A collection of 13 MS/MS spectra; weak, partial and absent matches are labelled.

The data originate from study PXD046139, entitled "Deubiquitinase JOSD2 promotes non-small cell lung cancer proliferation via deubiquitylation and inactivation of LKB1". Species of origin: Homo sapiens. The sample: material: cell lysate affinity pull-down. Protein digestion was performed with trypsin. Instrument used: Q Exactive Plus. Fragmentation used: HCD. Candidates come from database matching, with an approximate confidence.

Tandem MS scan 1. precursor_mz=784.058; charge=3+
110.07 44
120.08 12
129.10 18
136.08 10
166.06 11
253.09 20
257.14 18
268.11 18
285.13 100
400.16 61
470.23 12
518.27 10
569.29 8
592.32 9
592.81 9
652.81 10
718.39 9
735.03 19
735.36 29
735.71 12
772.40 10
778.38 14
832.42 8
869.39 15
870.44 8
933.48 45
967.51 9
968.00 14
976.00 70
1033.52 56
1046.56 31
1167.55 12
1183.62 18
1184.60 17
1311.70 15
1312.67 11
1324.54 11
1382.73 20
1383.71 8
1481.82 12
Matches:
* FHDPDSAVVAQHLTNTVFVD[Dehydrated]R [favoured, 75%]
* FHDPDSAVVAQHLTNT[Dehydrated]VFVDR [outside chance, 5%]
From protein: Serine/arginine-rich splicing factor 11 (SRSF11, Q05519); Position in protein: 83-103
Marked peaks for the leading candidate:
* 285.13 = b2
* 976.00 = y18^2
* 400.16 = b3
* 1033.52 = y19^2
* 933.48 = y8
* 110.07 = imm(H)
* 1046.56 = y9
* 735.36 = y20^3 M+1
* 253.09 = int. HD
* 1382.73 = y12
* 735.03 = y20^3
* 1183.62 = y10
* 257.14 = a2
* 1311.70 = y11
* 869.39 = b8
* 778.38 = precursor-NH3^3
* 470.23 = int. PDSAV
* 1167.55 = b11
* 120.08 = imm(F)
* 652.81 = b12^2
* 518.27 = y4
* 967.51 = y18-NH3^2
* 718.39 = y6
* 592.32 = y10^2
* 832.42 = y7

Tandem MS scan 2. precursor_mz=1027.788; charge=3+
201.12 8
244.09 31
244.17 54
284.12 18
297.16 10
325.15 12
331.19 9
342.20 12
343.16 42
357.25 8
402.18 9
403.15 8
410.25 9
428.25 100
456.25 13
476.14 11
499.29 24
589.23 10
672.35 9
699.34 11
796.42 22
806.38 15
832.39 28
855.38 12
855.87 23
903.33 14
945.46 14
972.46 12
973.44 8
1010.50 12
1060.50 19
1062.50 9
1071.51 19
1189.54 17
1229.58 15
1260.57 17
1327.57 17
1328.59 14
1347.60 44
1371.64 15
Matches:
* ENVISSSPEDSGMGNDISAEDIC[Carbamidomethyl]AEDIPK with an M+2 precursor [probable, 90%]
Modified residues: carbamidomethylation on C23; Molecular formula: C124H199N33O54S2; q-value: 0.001; From protein: Zinc finger and BTB domain-containing protein 11 (ZBTB11, O95625); Position in protein: 444-472; Stretches of unproven order: E1-N2, S5-I17, A24-D26, P28-K29
Marked peaks:
* 428.25 = a4
* 244.17 = y2
* 1347.60 = y12
* 343.16 = b3
* 244.09 = b2
* 832.39 = y7
* 1060.50 = y9
* 1260.57 = y11
* 1189.54 = y10
* 945.46 = y8
* 456.25 = b4
* 325.15 = b3-H2O
* 476.14 = int. C[Carbamidomethyl]AED
* 699.34 = b7-H2O
* 672.35 = y6
* 201.12 = int. IS
* 357.25 = y3

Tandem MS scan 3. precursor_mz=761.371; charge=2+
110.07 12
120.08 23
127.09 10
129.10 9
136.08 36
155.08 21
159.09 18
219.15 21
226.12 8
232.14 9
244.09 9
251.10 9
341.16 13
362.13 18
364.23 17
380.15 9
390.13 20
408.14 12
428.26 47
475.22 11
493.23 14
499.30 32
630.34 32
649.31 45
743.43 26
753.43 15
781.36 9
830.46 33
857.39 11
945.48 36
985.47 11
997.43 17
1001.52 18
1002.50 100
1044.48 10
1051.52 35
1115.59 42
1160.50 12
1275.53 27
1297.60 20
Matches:
* ENYLGN[Deamidated]SLMAPVGR [secure, 99%]
Modified residues: deamidation on N6; Molecular formula: C65H104N18O22S; From protein: Multiple myeloma tumor-associated protein 2 (MMTAG2, Q9BU76); Position in protein: 28-41; Stretches of unproven order: E1-N2, P11-V12, G13-R14
Marked peaks:
* 1002.50 = y10
* 428.26 = y4
* 1115.59 = y11
* 136.08 = imm(Y)
* 945.48 = y9
* 830.46 = y8
* 630.34 = y6
* 499.30 = y5
* 743.43 = y7
* 390.13 = b3-NH3
* 244.09 = b2
* 232.14 = y2

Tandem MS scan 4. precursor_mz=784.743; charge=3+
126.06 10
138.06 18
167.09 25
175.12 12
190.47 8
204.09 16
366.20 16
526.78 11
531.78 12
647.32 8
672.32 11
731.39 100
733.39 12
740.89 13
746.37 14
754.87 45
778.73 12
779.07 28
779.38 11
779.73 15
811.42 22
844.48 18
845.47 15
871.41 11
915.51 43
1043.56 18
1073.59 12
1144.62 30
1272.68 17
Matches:
* [Carbamidomethyl]-HGYEKPTPIQTQAIPAIMSGR [outside chance, 15%]
* H[Carbamidomethyl]GYEKPTPIQTQAIPAIMSGR [outside chance, 10%]
* HGYE[Carbamidomethyl]KPTPIQTQAIPAIMSGR [outside chance, 5%]
Marked peaks for the leading candidate:
* 731.39 = y7
* 754.87 = b13^2
* 915.51 = y9
* 1144.62 = y11
* 779.07 = precursor-NH3^3
* 167.09 = a1
* 811.42 = b14^2
* 844.48 = y8
* 1043.56 = y10
* 1272.68 = y12
* 366.20 = y7^2
* 746.37 = b13-NH3^2
* 778.73 = precursor-H2O^3
* 531.78 = b9-H2O^2
* 733.39 = y14-NH3^2
* 175.12 = y1
* 672.32 = b5

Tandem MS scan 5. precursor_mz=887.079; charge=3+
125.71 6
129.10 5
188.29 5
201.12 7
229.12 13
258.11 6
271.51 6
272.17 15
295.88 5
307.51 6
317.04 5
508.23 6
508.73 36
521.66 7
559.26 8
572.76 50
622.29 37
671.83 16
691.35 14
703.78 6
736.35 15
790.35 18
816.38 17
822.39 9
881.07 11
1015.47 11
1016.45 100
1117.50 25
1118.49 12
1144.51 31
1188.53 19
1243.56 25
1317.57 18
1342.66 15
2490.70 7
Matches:
* KAEEATE[Carbamidomethyl]AQEVVEATPEGAC[Carbamidomethyl]TEPR [outside chance, 10%]
* KAEE[Carbamidomethyl]ATEAQEVVEATPEGAC[Carbamidomethyl]TEPR [outside chance, 10%]
* KAE[Carbamidomethyl]EATEAQEVVEATPEGAC[Carbamidomethyl]TEPR [outside chance, 10%]
Marked peaks for the leading candidate:
* 1016.45 = y9
* 572.76 = b10^2
* 622.29 = b11^2
* 508.73 = y9^2
* 1144.51 = b10
* 1243.56 = b11
* 1117.50 = y10
* 1188.53 = y11
* 1317.57 = y12
* 790.35 = y7
* 816.38 = b7
* 671.83 = b12^2
* 736.35 = b13^2
* 1342.66 = b12
* 272.17 = y2
* 229.12 = int. EV
* 881.07 = precursor-H2O^3
* 1015.47 = b9
* 822.39 = b15^2
* 559.26 = y10^2
* 201.12 = int. EV-CO
* 508.23 = b9^2

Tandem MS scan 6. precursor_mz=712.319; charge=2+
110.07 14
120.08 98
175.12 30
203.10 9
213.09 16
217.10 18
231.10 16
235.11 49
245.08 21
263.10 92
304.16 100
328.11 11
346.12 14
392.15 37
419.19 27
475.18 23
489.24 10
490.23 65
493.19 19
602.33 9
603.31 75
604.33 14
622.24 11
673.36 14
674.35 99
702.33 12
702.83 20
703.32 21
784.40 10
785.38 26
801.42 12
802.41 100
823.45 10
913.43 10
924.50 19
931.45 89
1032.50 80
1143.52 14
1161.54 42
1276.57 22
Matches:
* FDETEQALAN[Deamidated]ER [secure, 99%]
Modified residues: deamidation on N10; Molecular formula: C59H90N16O25; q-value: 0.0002; From protein: Probable ATP-dependent RNA helicase DDX46 (DDX46, Q7L014); Position in protein: 780-791; Stretches of unproven order: none
Marked peaks:
* 802.41 = y7
* 304.16 = y2
* 674.35 = y6
* 120.08 = imm(F)
* 263.10 = b2
* 931.45 = y8
* 1032.50 = y9
* 603.31 = y5
* 490.23 = y4
* 235.11 = a2
* 1161.54 = y10
* 392.15 = b3
* 175.12 = y1
* 419.19 = y3
* 785.38 = y7-NH3
* 475.18 = b4-H2O
* 1276.57 = y11
* 245.08 = int. DE
* 493.19 = b4
* 231.10 = int. ET
* 213.09 = int. ET-H2O
* 346.12 = int. DET
* 1143.52 = y10-H2O
* 328.11 = int. DET-H2O
* 622.24 = b5
* 784.40 = y7-H2O
* 913.43 = y8-H2O
* 203.10 = int. ET-CO

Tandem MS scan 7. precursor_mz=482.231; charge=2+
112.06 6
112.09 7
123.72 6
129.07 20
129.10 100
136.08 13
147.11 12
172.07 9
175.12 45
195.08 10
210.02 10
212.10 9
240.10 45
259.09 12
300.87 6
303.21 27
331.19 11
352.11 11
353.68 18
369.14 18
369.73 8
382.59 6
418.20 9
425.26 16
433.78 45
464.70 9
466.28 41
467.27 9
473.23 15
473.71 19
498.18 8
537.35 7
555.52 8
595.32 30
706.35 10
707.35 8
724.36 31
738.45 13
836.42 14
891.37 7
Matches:
* QE[Dehydrated]EEYKR [favoured, 75%]
* QEE[Dehydrated]EYKR [outside chance, 15%]
From protein: Splicing factor, suppressor of white-apricot homolog (SFSWAP, Q12872); Position in protein: 129-135
Marked peaks for the leading candidate:
* 175.12 = y1
* 240.10 = b2
* 466.28 = y3
* 724.36 = y5
* 595.32 = y4
* 303.21 = y2
* 473.71 = precursor-NH3^2
* 353.68 = y5-H2O^2
* 369.14 = b3
* 473.23 = precursor-H2O^2
* 136.08 = imm(Y)
* 259.09 = int. EE
* 352.11 = b3-NH3
* 706.35 = y5-H2O
* 212.10 = a2
* 418.20 = y6^2
* 707.35 = y5-NH3
* 498.18 = b4
* 112.09 = imm(R-NH3)

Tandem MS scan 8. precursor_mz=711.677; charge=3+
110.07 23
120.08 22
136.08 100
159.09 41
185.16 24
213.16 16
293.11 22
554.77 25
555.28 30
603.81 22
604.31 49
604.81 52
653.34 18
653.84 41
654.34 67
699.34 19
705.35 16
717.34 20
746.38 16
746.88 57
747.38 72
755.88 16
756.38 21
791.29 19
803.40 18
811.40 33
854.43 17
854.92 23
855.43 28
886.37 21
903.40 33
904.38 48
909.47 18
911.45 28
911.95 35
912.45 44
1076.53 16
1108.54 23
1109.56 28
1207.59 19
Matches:
* QMAYQIC[Carbamidomethyl]QSINFLHHNK with an M+1 precursor [uncertain, 50%]
Marked peaks:
* 136.08 = imm(Y)
* 747.38 = y12-NH3^2
* 746.88 = y12-H2O^2
* 811.40 = y13-NH3^2
* 1109.56 = y9
* 110.07 = imm(H)
* 120.08 = imm(F)
* 756.38 = y12^2 M+1
* 717.34 = b6-H2O
* 699.34 = y11^2
* 909.47 = y7
* 755.88 = y12^2
* 705.35 = precursor-H2O^3

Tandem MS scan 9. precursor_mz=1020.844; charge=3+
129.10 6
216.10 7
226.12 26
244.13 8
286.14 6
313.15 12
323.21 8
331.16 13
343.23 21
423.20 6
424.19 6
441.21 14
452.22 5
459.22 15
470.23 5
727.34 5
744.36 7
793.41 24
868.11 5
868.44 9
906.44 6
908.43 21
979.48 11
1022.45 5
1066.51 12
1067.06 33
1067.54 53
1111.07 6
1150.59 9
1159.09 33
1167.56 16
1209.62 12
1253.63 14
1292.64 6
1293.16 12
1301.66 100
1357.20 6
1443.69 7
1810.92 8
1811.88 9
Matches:
* GSVSQPSTPSPPKPTGIFQTSAN[Deamidated]SSFEPVK [probable, 90%]
Modified residues: deamidation on N23; Molecular formula: C135H210N34O47; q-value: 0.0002; From protein: Protein transport protein Sec16A (SEC16A, O15027); Position in protein: 586-615; Stretches of unproven order: G1-V3, P6-S7, P9-S10, P11-Q19, S24-E27, P28-K30
Marked peaks:
* 1301.66 = y25^2
* 1067.06 = y20^2
* 1159.09 = y22^2
* 226.12 = b3-H2O
* 793.41 = y7
* 343.23 = y3
* 908.43 = y8
* 1167.56 = y11
* 459.22 = b5
* 441.21 = b5-H2O
* 331.16 = b4
* 313.15 = b4-H2O
* 1293.16 = y25-NH3^2
* 1209.62 = y23^2
* 1066.51 = y10
* 979.48 = y9
* 1150.59 = y22-NH3^2
* 244.13 = b3
* 323.21 = int. PPK
* 216.10 = int. SQ
* 744.36 = b8
* 286.14 = int. PST
* 1292.64 = y25-H2O^2
* 129.10 = y1-H2O
* 470.23 = int. PSTPS

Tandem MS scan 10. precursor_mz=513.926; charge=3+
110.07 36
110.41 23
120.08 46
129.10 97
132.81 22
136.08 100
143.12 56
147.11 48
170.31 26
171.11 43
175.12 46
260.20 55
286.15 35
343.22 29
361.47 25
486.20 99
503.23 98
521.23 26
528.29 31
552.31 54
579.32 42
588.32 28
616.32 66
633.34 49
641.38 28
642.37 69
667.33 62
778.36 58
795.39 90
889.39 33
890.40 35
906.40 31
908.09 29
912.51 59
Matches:
* KMENLQQDYELK with an M+1 precursor [probable, 90%]
Modified residues: none; Molecular formula: C66H107N17O23S; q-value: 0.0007; From protein: Protein fantom (RPGRIP1L, Q68CZ1); Position in protein: 536-547; Stretches of unproven order: K1-N4, Y9-E10
Marked peaks:
* 136.08 = imm(Y)
* 486.20 = b4-NH3
* 503.23 = b4
* 129.10 = y1-H2O
* 795.39 = y6
* 616.32 = b5
* 667.33 = y5
* 778.36 = y6-NH3
* 260.20 = y2
* 552.31 = y4
* 147.11 = y1
* 588.32 = a5
* 521.23 = int. DYEL

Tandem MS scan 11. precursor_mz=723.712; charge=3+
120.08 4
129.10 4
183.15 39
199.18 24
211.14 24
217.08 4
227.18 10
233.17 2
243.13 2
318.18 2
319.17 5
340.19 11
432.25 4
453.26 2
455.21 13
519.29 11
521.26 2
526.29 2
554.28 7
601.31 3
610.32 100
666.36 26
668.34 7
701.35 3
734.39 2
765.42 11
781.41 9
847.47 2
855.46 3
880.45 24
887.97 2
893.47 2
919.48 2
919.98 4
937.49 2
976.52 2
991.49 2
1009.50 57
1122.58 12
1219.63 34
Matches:
* IFGYPVGIVGNN[Deamidated]GVLFSESAK [favoured, 75%]
* IFGYPVGIVGN[Deamidated]NGVLFSESAK [outside chance, 10%]
From protein: Methylcrotonoyl-CoA carboxylase beta chain, mitochondrial (MCCC2, Q9HCC0); Position in protein: 362-382
Marked peaks for the leading candidate:
* 781.41 = y7
* 668.34 = y6
* 120.08 = imm(F)
* 129.10 = y1-H2O
* 734.39 = b7
* 937.49 = y9
* 521.26 = y5
* 919.48 = y9-H2O
* 847.47 = b8
* 233.17 = a2
* 318.18 = b3

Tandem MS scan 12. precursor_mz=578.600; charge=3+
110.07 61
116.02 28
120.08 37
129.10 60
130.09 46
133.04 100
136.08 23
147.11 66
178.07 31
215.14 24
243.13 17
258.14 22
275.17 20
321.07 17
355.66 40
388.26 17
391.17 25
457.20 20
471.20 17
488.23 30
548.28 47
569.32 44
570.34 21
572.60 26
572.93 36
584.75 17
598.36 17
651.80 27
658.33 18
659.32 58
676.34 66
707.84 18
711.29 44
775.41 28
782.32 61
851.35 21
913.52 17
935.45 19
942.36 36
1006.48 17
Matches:
* QWFHEAC[Carbamidomethyl]VQC[Carbamidomethyl]LQK [secure, 99%]
Modified residues: carbamidomethylation on C7 and carbamidomethylation on C10; Molecular formula: C76H112N22O21S2; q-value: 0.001; From protein: Metal-response element-binding transcription factor 2 (MTF2, Q9Y483); Position in protein: 224-236; Stretches of unproven order: Q1-E5
Marked peaks:
* 133.04 = imm(C(cam))
* 676.34 = y5
* 147.11 = y1
* 110.07 = imm(H)
* 782.32 = b6-NH3
* 129.10 = y1-H2O
* 659.32 = y5-NH3
* 548.28 = y4
* 130.09 = y1-NH3
* 711.29 = b5-NH3
* 355.66 = b5-H2O^2
* 120.08 = imm(F)
* 942.36 = b7-NH3
* 572.93 = precursor-NH3^3
* 775.41 = y6
* 572.60 = precursor-H2O^3
* 391.17 = b6-H2O^2
* 258.14 = y2-NH3
* 275.17 = y2
* 935.45 = y7
* 1006.48 = y8
* 584.75 = b9-H2O^2
* 388.26 = y3
* 471.20 = b7-H2O^2

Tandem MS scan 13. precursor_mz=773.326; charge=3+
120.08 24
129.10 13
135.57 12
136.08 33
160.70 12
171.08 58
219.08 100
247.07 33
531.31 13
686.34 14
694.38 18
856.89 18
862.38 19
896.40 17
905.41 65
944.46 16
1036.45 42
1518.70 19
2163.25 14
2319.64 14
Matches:
* DMFDPH[Carbamidomethyl]GWSEDSYYEALAK [outside chance, 25%]
* DMFDPHGWSE[Carbamidomethyl]DSYYEALAK [outside chance, 10%]
* DMFDPHGWSED[Carbamidomethyl]SYYEALAK [outside chance, 5%]
Marked peaks for the leading candidate:
* 219.08 = a2
* 905.41 = y15^2
* 1036.45 = y17^2
* 136.08 = imm(Y)
* 247.07 = b2
* 120.08 = imm(F)
* 1518.70 = y13
* 694.38 = y6
* 856.89 = y14^2
* 896.40 = y15-H2O^2
* 944.46 = y8
* 531.31 = y5
* 129.10 = y1-H2O